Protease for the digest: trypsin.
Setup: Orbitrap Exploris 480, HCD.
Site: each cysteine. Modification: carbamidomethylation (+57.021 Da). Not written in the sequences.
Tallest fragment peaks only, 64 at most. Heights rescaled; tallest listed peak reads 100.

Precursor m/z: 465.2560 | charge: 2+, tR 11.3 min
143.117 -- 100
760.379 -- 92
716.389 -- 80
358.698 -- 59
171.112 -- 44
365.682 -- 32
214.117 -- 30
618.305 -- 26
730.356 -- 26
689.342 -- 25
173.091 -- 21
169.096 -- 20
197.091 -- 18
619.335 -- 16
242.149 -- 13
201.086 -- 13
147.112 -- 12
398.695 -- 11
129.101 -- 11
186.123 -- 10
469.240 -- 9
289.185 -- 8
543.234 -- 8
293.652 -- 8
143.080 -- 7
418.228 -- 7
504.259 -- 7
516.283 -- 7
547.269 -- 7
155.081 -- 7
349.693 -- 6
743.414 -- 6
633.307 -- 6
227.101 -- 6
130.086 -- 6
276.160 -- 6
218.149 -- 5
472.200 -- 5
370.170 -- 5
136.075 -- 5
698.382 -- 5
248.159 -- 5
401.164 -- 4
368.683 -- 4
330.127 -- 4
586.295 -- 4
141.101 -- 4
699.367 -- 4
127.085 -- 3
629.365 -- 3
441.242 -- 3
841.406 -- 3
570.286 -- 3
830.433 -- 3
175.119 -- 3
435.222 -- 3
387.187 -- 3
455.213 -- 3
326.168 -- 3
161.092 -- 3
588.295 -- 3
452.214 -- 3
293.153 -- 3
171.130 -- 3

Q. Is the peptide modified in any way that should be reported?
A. No, nothing to report.

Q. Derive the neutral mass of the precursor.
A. M = (m/z − 1.00728) × 2 = 928.497 Da.

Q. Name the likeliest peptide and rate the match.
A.
#1 VNPGTNVTK	high

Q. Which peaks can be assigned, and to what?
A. y1-18 = 129.101 | y1-17 = 130.086 | y1 = 147.112 | a2 = 186.123 | b2-17 = 197.091 | b2 = 214.117 | y2 = 248.159 | y7-18^2 = 349.693 | y7^2 = 358.698 | internal NPGT = 370.170 | a5 = 441.242 | b5-17 = 452.214 | b5 = 469.240 | internal PGTNVT = 570.286 | y6 = 619.335 | y7-18 = 698.382 | y7-17 = 699.367 | y7 = 716.389 | y8 = 830.433

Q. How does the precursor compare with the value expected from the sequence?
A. theoretical_mz=465.2562; error=-0.4 ppm.

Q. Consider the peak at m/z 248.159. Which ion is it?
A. The peak at m/z 248.159 is the ion y2, which here means the last 2 residues (TK), charge 1+.